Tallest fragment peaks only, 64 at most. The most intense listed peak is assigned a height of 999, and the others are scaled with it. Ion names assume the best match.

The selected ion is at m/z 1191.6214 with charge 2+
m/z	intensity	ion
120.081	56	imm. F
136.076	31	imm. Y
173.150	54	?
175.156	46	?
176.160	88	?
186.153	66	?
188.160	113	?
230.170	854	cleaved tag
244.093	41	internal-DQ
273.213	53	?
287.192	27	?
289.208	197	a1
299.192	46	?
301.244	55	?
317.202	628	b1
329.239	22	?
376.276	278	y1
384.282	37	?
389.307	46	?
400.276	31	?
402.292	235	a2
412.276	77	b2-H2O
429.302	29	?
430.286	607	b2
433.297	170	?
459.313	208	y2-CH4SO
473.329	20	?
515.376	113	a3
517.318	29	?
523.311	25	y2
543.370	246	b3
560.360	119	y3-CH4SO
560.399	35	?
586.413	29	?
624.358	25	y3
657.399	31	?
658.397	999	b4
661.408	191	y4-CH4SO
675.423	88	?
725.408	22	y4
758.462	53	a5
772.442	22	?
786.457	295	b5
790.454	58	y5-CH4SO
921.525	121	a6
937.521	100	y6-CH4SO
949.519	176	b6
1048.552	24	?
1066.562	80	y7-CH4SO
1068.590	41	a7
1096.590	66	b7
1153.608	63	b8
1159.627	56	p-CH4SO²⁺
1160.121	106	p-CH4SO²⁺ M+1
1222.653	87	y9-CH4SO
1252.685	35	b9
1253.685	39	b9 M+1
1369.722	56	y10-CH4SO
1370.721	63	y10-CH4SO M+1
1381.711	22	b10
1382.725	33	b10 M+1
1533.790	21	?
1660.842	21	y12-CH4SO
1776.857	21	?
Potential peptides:
  [+229.1629]-SLIDQYFGVEFETTM[+15.9949]K[+229.1629], 99%
Formula: C103[13C]8H170N20[15N]2O33S; Precursor error: +2.2 ppm; Share of listed intensity explained: 84%; Cleavages seen: 14 of 15; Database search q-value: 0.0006; Protein's organism: Mus musculus

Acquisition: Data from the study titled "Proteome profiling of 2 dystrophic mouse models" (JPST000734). The sample material stems from Mus musculus. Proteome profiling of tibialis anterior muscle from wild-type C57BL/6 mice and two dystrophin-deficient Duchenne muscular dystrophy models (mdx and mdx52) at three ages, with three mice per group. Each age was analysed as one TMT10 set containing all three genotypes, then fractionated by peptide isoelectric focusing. Conditions of this sample: strain: C57BL/6 background; material: tibialis anterior muscle; health: mixed: healthy and Duchenne muscular dystrophy models; multiplexed genotypes: wild type, mdx, mdx52 (3 mice each); fraction: IEF fraction 27. The peptides come from proteins digested with trypsin. Peptides were fragmented with HCD and the spectra were recorded on Q Exactive.